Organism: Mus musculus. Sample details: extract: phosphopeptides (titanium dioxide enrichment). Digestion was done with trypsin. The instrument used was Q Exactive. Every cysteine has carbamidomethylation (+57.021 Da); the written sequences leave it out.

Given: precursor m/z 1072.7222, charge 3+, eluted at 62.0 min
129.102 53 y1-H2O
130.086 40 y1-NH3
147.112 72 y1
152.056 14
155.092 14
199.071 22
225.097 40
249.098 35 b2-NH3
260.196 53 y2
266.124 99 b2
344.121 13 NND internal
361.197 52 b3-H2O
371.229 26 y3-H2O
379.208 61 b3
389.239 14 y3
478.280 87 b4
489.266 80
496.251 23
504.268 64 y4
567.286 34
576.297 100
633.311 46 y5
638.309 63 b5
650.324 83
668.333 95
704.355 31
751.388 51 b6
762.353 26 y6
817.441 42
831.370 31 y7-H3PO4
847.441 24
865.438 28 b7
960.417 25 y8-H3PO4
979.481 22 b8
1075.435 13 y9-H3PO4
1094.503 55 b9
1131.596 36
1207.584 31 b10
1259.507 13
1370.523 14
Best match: HQIVCINNDLS(+79.97)EEES(+79.97)DDES(+79.97)EEDEIK
Estimated probability: 0.90
Modified residues: phosphorylation on S11, phosphorylation on S15 and phosphorylation on S19; Elemental formula: C119H189N32O64P3S; Theoretical neutral mass: 3215.1452 Da; Explained intensity: 61%; Bonds covered: 15 of 24; From protein: Nucleoplasmin-3 (Npm3, Q9CPP0); Location: 137-161; Stretches of unproven order: H1-Q2, S11-S19